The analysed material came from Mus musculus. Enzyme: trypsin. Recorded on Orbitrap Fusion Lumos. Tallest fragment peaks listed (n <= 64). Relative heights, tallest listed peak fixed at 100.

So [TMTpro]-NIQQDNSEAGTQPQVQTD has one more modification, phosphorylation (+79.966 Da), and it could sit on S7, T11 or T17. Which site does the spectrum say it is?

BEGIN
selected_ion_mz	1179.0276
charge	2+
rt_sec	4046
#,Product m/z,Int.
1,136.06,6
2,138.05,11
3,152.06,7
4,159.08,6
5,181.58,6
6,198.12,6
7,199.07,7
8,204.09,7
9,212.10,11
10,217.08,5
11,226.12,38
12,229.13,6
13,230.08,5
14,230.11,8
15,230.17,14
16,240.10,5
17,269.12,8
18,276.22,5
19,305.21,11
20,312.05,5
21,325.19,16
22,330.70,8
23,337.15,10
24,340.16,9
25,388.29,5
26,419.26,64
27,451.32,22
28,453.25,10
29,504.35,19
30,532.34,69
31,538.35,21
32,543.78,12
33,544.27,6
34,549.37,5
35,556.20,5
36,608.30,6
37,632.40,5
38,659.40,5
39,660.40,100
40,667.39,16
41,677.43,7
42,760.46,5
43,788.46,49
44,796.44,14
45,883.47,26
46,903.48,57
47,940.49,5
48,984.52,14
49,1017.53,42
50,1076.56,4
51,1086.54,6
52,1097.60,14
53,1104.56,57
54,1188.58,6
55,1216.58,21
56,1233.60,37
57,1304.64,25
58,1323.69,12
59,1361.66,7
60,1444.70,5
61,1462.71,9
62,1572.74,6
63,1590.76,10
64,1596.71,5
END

The site turns out to be T17: [TMTpro]-NIQQDNSEAGTQPQVQT[Phospho]D. A modification at T17 accounts for b11 at 1462.71 and b12 at 1590.76, whereas one at T11 does not. Checked against b7 at 1104.56, b8 at 1233.60 and b9 at 1304.64: T17 fits, no fit for S7.

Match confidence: near certain, 99%
Identified fragments:
159.08	int GT
198.12	int QP-CO
212.10	int TQ-H2O
217.08	y2-H3PO4
226.12	int QP
230.08	int DN
230.11	int TQ
305.21	whole tag
325.19	int PQV
419.26	b1
453.25	int QPQV
504.35	a2
532.34	b2
632.40	a3
660.40	b3
760.46	a4
788.46	b4
903.48	b5
1017.53	b6
1076.56	a7
1086.54	b7-H2O
1104.56	b7
1216.58	b8-NH3
1233.60	b8
1304.64	b9
1361.66	b10
1444.70	b11-H2O
1462.71	b11
1572.74	b12-H2O
1590.76	b12